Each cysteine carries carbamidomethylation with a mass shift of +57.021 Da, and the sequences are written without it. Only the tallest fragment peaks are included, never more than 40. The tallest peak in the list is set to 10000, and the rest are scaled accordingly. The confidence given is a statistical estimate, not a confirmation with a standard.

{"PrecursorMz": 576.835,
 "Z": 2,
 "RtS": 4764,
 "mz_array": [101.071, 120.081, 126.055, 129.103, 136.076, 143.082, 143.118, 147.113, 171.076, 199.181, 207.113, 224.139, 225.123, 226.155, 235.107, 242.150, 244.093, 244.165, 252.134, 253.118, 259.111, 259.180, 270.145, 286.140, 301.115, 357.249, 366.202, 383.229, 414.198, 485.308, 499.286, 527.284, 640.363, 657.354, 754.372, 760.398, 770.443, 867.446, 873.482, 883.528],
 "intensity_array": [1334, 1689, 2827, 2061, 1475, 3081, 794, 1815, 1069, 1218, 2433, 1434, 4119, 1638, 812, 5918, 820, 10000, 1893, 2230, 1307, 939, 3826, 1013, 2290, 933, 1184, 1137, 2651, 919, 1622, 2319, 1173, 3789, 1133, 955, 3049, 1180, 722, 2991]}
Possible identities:
1. (+42.01)-QVLLGDQIPK [0.70]
Ions assigned:
147.113 y1
244.165 y2
357.249 y3
485.308 y4
657.354 y6
770.443 y7
883.528 y8
171.076 b1
270.145 b2
383.229 b3
129.103 y1-H2O
226.155 y2-H2O
252.134 b2-H2O
253.118 b2-NH3
366.202 b3-NH3
143.082 a1
242.150 a2
244.093 int(DQ)
286.140 int(LGD)
301.115 int(GDQ)
414.198 int(LGDQ)
101.071 immonium Q

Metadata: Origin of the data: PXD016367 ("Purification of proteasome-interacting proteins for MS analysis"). organism=Homo sapiens. Formaldehyde cross-linking, lysis with bortezomib, anti-FLAG agarose pull-down, 3xFLAG peptide elution, decrosslinking in LDS buffer, short SDS-PAGE, in-gel trypsin digestion, LC-MS/MS on Q Exactive. Sample conditions: strain: HCT116; material: cells; genotype: PSMD6-EGFP-3xFLAG knock-in (homozygous); treatment: formaldehyde cross-linking 0.2%; extract: anti-FLAG pull-down, FLAG peptide elution. The protein sample was treated with trypsin for digestion. Acquisition: HCD on Q Exactive.